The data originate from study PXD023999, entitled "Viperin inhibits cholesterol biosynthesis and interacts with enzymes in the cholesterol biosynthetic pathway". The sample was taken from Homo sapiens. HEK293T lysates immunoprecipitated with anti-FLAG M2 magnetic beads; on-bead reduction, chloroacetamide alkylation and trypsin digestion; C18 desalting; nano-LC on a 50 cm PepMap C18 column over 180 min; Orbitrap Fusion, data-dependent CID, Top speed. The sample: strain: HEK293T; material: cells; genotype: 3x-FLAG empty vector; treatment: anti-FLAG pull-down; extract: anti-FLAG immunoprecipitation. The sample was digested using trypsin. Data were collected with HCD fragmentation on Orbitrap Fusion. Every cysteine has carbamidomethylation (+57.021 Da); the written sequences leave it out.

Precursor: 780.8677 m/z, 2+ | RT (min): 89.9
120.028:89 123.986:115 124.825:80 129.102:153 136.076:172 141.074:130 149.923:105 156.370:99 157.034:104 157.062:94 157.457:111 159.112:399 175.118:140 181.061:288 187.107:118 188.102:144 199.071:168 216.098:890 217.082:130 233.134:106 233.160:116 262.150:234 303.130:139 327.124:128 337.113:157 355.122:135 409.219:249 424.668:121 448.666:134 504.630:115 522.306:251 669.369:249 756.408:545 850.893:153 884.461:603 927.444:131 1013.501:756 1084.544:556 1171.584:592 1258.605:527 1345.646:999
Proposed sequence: SQSSSAEQSFLFSR [very high]
Bonds covered: 12 of 13; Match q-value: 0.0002; Source protein: Mitotic spindle assembly checkpoint protein MAD1 (MAD1L1, Q9Y6D9); Position in protein: 482-495; Stretches of unproven order: S1-Q2
Marked peaks:
| m/z | ion |
|---|---|
| 175.118 | y1 |
| 262.150 | y2 |
| 409.219 | y3 |
| 522.306 | y4 |
| 669.369 | y5 |
| 756.408 | y6 |
| 884.461 | y7 |
| 1013.501 | y8 |
| 1084.544 | y9 |
| 1171.584 | y10 |
| 1258.605 | y11 |
| 1345.646 | y12 |
| 216.098 | b2 |
| 303.130 | b3 |
| 199.071 | b2-NH3 |
| 188.102 | a2 |